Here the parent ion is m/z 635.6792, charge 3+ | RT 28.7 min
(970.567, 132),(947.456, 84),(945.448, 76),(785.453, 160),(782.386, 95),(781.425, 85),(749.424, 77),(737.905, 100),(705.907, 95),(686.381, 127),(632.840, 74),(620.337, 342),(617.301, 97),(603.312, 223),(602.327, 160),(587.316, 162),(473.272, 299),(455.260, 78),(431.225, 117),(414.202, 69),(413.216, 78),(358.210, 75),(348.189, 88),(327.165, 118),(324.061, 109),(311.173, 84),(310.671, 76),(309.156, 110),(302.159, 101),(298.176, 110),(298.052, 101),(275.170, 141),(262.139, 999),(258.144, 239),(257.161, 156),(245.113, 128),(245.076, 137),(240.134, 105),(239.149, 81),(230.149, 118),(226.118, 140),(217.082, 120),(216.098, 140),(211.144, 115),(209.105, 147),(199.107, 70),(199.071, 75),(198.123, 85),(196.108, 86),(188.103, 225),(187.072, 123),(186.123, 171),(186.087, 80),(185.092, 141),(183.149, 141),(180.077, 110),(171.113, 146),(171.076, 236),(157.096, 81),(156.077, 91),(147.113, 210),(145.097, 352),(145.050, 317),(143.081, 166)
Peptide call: NTKSPLFM[+15.9949]GKVVNPTQK
Assignment confidence: very high
Molecular formula: C84H141N23O25S; Precursor mass error: -1.7 ppm; Intensity explained: 34%; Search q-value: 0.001; Organism: Homo sapiens; Residues the ladder does not order: N1-T2, P5-L6, F7-M8, G9-K10, P14-T15
Matched peaks:
(970.567, 132) y9,(947.456, 84) ?,(945.448, 76) ?,(785.453, 160) y7,(782.386, 95) ?,(781.425, 85) y14^2,(749.424, 77) y14-CH4SO^2,(737.905, 100) y13^2,(705.907, 95) y13-CH4SO^2,(686.381, 127) y6,(632.840, 74) y11^2,(620.337, 342) ?,(617.301, 97) ?,(603.312, 223) ?,(602.327, 160) ?,(587.316, 162) y5,(473.272, 299) y4,(455.260, 78) y4-H2O,(431.225, 117) b4,(414.202, 69) b4-NH3,(413.216, 78) b4-H2O,(358.210, 75) y3-H2O,(348.189, 88) ?,(327.165, 118) b3-NH3,(324.061, 109) ?,(311.173, 84) int. VNP,(310.671, 76) ?,(309.156, 110) ?,(302.159, 101) ?,(298.176, 110) int. SPL,(298.052, 101) ?,(275.170, 141) y2,(262.139, 999) ?,(258.144, 239) y2-NH3,(257.161, 156) y2-H2O,(245.113, 128) ?,(245.076, 137) ?,(240.134, 105) ?,(239.149, 81) ?,(230.149, 118) ?,(226.118, 140) ?,(217.082, 120) ?,(216.098, 140) b2,(211.144, 115) ?,(209.105, 147) ?,(199.107, 70) ?,(199.071, 75) b2-NH3,(198.123, 85) ?,(196.108, 86) ?,(188.103, 225) a2,(187.072, 123) ?,(186.123, 171) ?,(186.087, 80) ?,(185.092, 141) ?,(183.149, 141) ?,(180.077, 110) ?,(171.113, 146) ?,(171.076, 236) ?,(157.096, 81) ?,(156.077, 91) ?,(147.113, 210) y1,(145.097, 352) ?,(145.050, 317) ?,(143.081, 166) ?

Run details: Material from Homo sapiens was analysed. Protease: none.